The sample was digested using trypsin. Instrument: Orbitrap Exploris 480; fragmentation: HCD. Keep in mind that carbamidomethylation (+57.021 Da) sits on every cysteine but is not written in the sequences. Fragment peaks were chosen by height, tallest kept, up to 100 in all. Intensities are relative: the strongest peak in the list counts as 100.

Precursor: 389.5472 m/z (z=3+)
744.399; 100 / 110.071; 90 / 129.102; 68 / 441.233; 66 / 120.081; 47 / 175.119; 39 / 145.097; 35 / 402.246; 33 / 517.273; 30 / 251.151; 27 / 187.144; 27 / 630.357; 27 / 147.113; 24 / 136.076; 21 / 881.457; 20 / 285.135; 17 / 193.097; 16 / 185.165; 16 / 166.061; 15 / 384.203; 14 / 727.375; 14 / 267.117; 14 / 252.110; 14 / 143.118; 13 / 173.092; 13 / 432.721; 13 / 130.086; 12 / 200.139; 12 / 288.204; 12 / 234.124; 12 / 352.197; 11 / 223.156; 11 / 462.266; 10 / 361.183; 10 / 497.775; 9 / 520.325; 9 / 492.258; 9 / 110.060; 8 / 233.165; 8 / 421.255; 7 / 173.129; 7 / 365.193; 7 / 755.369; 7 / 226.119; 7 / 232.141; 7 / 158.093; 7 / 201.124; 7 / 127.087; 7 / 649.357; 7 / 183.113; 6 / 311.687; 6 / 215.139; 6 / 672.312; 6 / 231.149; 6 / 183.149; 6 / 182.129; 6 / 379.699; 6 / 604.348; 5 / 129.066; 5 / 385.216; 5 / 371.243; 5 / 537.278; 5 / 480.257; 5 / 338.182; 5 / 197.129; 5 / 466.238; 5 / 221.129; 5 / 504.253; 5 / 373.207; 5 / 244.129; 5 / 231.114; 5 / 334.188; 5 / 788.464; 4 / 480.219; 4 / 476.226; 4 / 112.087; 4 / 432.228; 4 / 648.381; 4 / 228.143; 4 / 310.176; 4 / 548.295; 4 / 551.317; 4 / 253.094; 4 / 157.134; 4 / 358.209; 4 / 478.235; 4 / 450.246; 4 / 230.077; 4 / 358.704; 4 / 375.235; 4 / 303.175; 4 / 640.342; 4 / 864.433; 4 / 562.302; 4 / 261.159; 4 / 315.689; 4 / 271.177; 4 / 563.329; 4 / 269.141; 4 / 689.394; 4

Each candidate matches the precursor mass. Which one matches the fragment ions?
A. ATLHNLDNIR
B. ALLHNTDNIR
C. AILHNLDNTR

Choice A, ATLHNLDNIR.

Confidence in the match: very high
Explained peaks:
744.399: y6+
110.071: imm H
441.233: y7++
175.119: y1+
145.097: a2+
402.246: y3+
517.273: y4+
251.151: internal-LH
187.144: internal-TL-CO
630.357: y5+
881.457: y7+
727.375: y6-NH3+
252.110: internal-HN
173.092: b2+
432.721: y7-NH3++
288.204: y2+
352.197: internal-TLH
223.156: internal-LH-CO
497.775: y8++
365.193: internal-LHN
158.093: y1-NH3+
215.139: internal-TL
385.216: y3-NH3+
537.278: b5+
197.129: internal-TL-H2O
466.238: internal-TLHN
334.188: internal-TLH-H2O
480.219: internal-HNLD
112.087: imm R-NH3
432.228: y7-H2O++
548.295: y9++
230.077: internal-DN
864.433: y7-NH3+
271.177: y2-NH3+
269.141: b5++